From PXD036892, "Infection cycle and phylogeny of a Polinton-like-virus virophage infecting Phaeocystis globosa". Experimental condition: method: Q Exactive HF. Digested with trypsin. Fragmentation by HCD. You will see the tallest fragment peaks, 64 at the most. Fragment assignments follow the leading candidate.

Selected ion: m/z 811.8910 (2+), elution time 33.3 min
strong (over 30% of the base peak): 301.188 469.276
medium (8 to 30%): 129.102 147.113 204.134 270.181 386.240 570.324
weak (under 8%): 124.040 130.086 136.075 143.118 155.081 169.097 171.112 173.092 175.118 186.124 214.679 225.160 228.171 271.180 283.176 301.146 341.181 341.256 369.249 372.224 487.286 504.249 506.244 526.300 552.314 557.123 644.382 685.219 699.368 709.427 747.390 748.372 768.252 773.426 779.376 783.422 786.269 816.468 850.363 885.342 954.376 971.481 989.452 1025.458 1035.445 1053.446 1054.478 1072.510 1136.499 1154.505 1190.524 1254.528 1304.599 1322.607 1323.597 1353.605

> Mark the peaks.
147.113 (y1), 204.134 (y2), 301.188 (y3), 372.224 (y4), 469.276 (y5), 570.324 (y6), 699.368 (y7), 850.363 (y8), 1254.528 (y11), 1353.605 (y12), 171.112 (b2), 270.181 (b3), 369.249 (b4), 644.382 (b6), 773.426 (b7), 1053.446 (b9), 1154.505 (b10), 1322.607 (b12), 129.102 (y1-18), 130.086 (y1-17), 186.124 (y2-18), 283.176 (y3-18), 552.314 (y6-18), 341.181 (y7-18(2+)), 709.427 (b7-64), 1035.445 (b9-18), 1136.499 (b10-18), 1304.599 (b12-18), 143.118 (a2), 341.256 (a4), 1025.458 (a9), 155.081 (internal PG), 169.097 (internal PA), 228.171 (internal VK), 504.249 (internal VKM[Oxidation]E), 557.123 (internal M[Oxidation]EC[Trioxidation]E)

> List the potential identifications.
GLVVKM[Oxidation]EC[Trioxidation]ETPAPGK [0.90]

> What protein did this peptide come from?
Mitochondrial outer membrane protein porin (PANT1444_LOCUS14266, A0A7S0HNL0, Phaeocystis antarctica), residues 111 to 125 (shared; other genes: 1).